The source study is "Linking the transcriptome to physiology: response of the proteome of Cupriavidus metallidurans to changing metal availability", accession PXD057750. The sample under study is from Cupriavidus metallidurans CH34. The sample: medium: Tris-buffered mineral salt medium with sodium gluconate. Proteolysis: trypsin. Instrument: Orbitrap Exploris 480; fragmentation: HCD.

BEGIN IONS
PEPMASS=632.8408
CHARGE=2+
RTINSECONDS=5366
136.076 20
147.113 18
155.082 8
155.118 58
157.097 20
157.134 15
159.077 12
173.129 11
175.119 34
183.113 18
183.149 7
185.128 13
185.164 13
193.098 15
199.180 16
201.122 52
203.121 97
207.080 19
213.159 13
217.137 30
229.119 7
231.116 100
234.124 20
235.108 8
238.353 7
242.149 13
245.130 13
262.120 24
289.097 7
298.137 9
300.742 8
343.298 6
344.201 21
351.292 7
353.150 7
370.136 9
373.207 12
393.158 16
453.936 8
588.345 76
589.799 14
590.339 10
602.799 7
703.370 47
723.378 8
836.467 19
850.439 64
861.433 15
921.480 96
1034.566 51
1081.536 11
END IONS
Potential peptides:
1) VMIAFDGGVVTR (very high)
Elemental formula: C56H93N15O16S
Monoisotopic mass: 1263.6645 Da
Precursor error: +2.0 ppm
Bond coverage: 6 of 11
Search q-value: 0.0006
Protein's organism: Cupriavidus metallidurans
Neutral mass: 1263.667 Da
Peak annotations: 157.10 int(GV) | 157.13 int(IA-28) | 173.13 int(VT-28) | 175.12 y1 | 183.11 int(VT-18) | 185.13 int(IA) | 201.12 int(VT) | 203.12 a2 | 217.14 int(MI-28) | 231.12 b2 | 245.13 int(MI) | 344.20 b3 | 588.35 y6 | 703.37 y7 | 850.44 y8 | 921.48 y9 | 1034.57 y10